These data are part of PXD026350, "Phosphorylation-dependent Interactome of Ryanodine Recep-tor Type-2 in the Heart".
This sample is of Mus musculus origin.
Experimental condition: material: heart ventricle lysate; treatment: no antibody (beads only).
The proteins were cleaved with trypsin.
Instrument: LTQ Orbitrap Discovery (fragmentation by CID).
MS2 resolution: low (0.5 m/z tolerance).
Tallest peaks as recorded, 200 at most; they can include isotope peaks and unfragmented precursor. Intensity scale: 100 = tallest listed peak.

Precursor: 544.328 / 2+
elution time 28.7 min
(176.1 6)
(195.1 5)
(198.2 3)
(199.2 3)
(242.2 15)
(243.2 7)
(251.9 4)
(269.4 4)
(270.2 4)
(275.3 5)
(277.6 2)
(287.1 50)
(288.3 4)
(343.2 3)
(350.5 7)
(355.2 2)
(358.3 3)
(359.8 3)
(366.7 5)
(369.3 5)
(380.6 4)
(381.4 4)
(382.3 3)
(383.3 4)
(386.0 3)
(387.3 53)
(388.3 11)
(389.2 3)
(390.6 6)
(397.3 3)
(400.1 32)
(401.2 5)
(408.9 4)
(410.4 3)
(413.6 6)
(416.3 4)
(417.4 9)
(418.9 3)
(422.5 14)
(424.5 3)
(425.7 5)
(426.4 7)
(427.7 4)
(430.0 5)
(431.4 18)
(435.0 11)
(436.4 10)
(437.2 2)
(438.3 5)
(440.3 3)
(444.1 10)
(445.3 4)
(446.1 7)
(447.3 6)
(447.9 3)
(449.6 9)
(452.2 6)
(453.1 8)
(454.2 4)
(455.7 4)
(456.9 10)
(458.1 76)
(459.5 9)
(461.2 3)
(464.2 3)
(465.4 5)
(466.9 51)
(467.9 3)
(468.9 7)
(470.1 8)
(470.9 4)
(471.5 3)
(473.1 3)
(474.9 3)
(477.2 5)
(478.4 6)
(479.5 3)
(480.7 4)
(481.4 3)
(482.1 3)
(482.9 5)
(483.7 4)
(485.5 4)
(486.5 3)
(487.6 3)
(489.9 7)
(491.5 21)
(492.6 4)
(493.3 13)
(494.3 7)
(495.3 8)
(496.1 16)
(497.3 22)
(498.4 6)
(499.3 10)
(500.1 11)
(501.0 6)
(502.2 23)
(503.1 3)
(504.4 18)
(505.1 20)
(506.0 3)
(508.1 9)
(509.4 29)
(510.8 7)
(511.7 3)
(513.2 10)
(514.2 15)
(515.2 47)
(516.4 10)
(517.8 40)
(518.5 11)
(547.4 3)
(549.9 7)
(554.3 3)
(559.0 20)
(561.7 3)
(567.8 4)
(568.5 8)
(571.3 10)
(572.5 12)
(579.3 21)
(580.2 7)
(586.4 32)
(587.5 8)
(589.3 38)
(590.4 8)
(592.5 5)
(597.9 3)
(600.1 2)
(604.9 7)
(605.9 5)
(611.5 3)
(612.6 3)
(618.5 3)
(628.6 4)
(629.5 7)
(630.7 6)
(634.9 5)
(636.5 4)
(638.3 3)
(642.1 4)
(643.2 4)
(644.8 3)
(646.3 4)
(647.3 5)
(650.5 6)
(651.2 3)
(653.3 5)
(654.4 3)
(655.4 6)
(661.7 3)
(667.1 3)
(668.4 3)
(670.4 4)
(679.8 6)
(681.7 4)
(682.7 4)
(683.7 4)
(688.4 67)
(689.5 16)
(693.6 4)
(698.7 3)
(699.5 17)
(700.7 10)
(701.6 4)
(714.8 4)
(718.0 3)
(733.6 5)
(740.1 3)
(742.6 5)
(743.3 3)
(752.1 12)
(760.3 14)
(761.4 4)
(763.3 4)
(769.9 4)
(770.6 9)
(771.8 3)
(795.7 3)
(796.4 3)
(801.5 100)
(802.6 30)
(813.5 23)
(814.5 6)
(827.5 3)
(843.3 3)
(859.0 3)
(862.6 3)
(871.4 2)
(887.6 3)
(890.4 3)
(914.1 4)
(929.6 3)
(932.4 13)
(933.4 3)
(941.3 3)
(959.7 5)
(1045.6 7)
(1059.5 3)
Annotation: 275.3 [y(2) +KK], 502.2 [y(4) +NL], 589.3 [y(5) +S], 688.4 [y(6) +V], 801.5 [y(7) +L], 929.6 [y(8) +Q], 287.1 [b(2) +[+57.0215]-TQ], 400.1 [b(3) +L], 499.3 [b(4) +V], 586.4 [b(5) +S], 813.5 [b(7) +NL], 571.3 [y(5)-H2O], 401.2 [b(3) 13C], 503.1 [y(4) 13C], 587.5 [b(5) 13C], 590.4 [y(5) 13C], 689.5 [y(6) 13C], 802.6 [y(7) 13C], 814.5 [b(7) 13C]
Matches:
1. [+57.0215]-TQLVSNLKK	0.70
2. other	0.30